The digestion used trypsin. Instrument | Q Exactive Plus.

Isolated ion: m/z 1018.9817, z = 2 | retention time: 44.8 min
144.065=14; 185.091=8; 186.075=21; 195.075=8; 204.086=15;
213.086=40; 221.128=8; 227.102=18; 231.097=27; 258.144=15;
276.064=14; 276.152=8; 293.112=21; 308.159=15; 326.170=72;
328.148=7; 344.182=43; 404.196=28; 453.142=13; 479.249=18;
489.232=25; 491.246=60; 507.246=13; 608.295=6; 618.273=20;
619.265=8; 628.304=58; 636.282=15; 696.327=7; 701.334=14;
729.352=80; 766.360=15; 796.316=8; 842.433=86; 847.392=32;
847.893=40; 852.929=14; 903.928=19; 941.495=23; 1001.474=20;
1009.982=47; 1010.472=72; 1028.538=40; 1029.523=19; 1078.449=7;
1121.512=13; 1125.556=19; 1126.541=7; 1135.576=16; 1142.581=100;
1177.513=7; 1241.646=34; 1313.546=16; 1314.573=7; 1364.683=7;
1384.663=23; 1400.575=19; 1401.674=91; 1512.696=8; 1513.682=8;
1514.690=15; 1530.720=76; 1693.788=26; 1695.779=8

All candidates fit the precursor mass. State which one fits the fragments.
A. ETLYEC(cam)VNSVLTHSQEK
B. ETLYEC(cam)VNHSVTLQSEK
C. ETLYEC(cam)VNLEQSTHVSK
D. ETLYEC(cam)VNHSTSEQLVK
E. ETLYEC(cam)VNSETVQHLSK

The answer is A.

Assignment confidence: secure, 99%
Interpreted peaks: b2-H2O at 213.086, b2 at 231.097, y2-H2O at 258.144, y2 at 276.152, internal-YE at 293.112, b3-H2O at 326.170, b3 at 344.182, internal-YEC(cam) at 453.142, a4 at 479.249, b4-H2O at 489.232, y4 at 491.246, b4 at 507.246, a5 at 608.295, b5-H2O at 618.273, y5 at 628.304, b5 at 636.282, y12 2+ at 701.334, y6 at 729.352, b6 at 796.316, y7 at 842.433, y14 2+ at 847.392, y14 2+ isotope at 847.893, y15 2+ at 903.928, y8 at 941.495, precursor-H2O 2+ at 1009.982, precursor-NH3 2+ at 1010.472, y9 at 1028.538, b9-H2O at 1078.449, y10-NH3 at 1125.556, y10 at 1142.581, b10-H2O at 1177.513, y11 at 1241.646, y12-NH3 at 1384.663, y12 at 1401.674, y13-H2O at 1512.696, y13-NH3 at 1513.682, y13 at 1530.720, y14 at 1693.788